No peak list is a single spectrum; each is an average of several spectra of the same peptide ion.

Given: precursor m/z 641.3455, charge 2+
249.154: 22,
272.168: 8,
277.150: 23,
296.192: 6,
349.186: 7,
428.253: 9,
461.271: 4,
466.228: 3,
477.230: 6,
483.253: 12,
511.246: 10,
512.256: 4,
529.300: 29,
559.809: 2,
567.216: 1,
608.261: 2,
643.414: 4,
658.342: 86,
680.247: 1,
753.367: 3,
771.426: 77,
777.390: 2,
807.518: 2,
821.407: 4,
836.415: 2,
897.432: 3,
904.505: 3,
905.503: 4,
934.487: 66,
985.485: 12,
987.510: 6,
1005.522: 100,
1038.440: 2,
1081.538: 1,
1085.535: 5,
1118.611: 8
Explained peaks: 249.154 (a2+), 272.168 (y2+), 277.150 (b2+), 428.253 (y4+), 461.271 (int LAYL), 477.230 (int AYLE), 483.253 (a4+), 511.246 (b4+), 512.256 (b4+ isotope), 529.300 (y5+), 559.809 (y10++), 658.342 (y6+), 753.367 (b6+), 771.426 (y7+), 836.415 (b7-H2O+), 934.487 (y8+), 987.510 (y9-H2O+), 1005.522 (y9+), 1118.611 (y10+)
Candidate: YLAYLETGVPR
Confidence: high
Other candidates: none close
Molecular formula: C60H92N14O17 | Cleavages seen: 8 of 10 | Stretches of unproven order: G8-V9, P10-R11

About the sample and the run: Origin (species): Zea mays. For these spectra the fragmentation method was CID.